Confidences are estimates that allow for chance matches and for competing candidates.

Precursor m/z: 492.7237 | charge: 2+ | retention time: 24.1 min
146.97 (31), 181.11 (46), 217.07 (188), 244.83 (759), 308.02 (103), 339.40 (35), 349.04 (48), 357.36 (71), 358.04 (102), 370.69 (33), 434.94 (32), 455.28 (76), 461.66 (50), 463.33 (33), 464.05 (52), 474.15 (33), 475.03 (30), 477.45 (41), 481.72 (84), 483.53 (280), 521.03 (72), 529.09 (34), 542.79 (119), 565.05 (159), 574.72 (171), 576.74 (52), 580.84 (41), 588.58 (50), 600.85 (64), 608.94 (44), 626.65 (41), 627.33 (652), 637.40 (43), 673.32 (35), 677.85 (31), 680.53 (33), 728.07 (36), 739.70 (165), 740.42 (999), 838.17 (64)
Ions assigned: y1 +K 146.97 | y3 +AM 349.04 | y4 +D 464.05 | y5 +Y 627.33 | y6 +L 740.42 | y6^2+ 370.69 | b2 +DE 244.83 | b3 +L 358.04 | b4 +Y 521.03 | b7 +DAM 838.17 | a2 217.07 | precursor-H2O^2+ 483.53
Possible identities: {"DELYDAMK": "99%"}
Mods: none
Molecular formula: C42H65N9O16S
Intensity explained: 65%
Bond coverage: 5 of 7
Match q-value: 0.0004
Protein match: Foldase protein PrsA (prsA, A0A2T5IQV6)
Taxon: Trichococcus patagoniensis
Neutral mass: 983.433 Da

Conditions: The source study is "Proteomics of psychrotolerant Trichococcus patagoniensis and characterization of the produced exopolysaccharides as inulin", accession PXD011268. The sample comes from Trichococcus patagoniensis. The sample: strain: DSM 18806T; material: cells; treatment: growth at 0 °C; extract: French press lysate, in-gel tryptic digest; fraction: gel slice b. Protein cleavage by trypsin. The fragmentation method was CID, and the measurements were made on LTQ Orbitrap. Fragments were measured at unit resolution, so match them within 0.5 m/z.